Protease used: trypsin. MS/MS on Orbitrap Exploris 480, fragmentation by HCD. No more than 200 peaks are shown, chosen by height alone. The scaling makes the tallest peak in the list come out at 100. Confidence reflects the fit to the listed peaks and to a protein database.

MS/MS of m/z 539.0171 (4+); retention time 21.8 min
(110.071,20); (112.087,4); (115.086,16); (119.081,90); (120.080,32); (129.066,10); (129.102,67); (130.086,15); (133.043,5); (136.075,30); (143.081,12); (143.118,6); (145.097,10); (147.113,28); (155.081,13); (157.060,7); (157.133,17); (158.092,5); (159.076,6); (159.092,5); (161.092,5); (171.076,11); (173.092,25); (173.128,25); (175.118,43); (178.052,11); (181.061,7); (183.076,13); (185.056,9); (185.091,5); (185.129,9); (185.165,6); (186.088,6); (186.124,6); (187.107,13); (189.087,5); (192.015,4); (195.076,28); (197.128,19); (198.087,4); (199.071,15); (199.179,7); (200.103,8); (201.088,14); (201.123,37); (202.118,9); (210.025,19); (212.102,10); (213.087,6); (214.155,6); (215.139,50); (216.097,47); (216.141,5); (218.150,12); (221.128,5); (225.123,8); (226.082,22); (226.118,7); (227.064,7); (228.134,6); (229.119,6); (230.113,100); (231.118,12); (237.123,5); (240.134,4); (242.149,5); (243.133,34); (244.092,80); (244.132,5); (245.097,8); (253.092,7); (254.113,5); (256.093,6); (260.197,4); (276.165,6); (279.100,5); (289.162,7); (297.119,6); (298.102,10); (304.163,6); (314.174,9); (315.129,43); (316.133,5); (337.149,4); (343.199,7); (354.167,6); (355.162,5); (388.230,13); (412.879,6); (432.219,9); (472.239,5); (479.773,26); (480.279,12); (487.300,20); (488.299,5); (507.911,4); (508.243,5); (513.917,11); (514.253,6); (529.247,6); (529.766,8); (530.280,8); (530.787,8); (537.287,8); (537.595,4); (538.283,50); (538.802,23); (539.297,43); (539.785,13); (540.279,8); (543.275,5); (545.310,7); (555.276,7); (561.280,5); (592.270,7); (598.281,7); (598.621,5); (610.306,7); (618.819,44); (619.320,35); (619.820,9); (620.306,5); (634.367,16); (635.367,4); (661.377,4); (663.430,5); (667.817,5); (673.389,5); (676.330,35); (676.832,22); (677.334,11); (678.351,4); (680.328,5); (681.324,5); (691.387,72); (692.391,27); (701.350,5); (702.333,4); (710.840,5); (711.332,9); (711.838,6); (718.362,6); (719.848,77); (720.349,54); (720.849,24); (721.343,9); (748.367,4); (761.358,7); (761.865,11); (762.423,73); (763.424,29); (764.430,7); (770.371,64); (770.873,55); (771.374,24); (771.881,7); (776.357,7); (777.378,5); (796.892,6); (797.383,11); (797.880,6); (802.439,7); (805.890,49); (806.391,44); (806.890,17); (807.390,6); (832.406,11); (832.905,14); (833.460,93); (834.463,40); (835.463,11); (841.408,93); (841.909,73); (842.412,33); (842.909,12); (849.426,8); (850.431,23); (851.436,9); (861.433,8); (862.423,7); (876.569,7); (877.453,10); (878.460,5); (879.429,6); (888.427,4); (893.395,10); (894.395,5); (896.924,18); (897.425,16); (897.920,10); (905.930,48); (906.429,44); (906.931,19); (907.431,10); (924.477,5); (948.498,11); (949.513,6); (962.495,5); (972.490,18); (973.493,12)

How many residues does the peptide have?
Peptide length = 18 residues.

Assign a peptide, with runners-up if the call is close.
TQIEAATSDYDREKLQER - very high

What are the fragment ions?
112.087 R-NH3 immonium, 136.075 Y immonium, 158.092 y1-NH3, 175.118 y1, 202.118 a2, 212.102 b2-H2O, 213.087 b2-NH3, 230.113 b2, 231.118 b2 isotope, 304.163 y2, 343.199 b3, 412.879 y9^3, 432.219 y3, 472.239 b4, 479.773 y7^2, 480.279 y7^2 isotope, 513.917 y12^3, 514.253 y12^3 isotope, 537.287 y8^2, 543.275 b5, 561.280 y14^3, 610.306 y9-NH3^2, 618.819 y9^2, 619.320 y9^2 isotope, 619.820 y9^2 2nd isotope, 667.817 y10-NH3^2, 676.330 y10^2, 676.832 y10^2 isotope, 677.334 y10^2 2nd isotope, 710.840 y11-H2O^2, 711.332 y11-NH3^2, 711.838 y11-NH3^2 isotope, 719.848 y11^2, 720.349 y11^2 isotope, 720.849 y11^2 2nd isotope, 761.865 y12-NH3^2, 770.371 y12^2, 770.873 y12^2 isotope, 771.374 y12^2 2nd isotope, 771.881 y12^2 3rd isotope, 796.892 y13-H2O^2, 797.383 y13-NH3^2, 797.880 y13-NH3^2 isotope, 802.439 y6, 805.890 y13^2, 806.391 y13^2 isotope, 806.890 y13^2 2nd isotope, 807.390 y13^2 3rd isotope, 832.406 y14-H2O^2, 832.905 y14-H2O^2 isotope, 841.408 y14^2, 841.909 y14^2 isotope, 842.412 y14^2 2nd isotope, 842.909 y14^2 3rd isotope, 896.924 y15-H2O^2, 897.425 y15-H2O^2 isotope, 897.920 y15-H2O^2 2nd isotope, 905.930 y15^2, 906.429 y15^2 isotope, 906.931 y15^2 2nd isotope, 907.431 y15^2 3rd isotope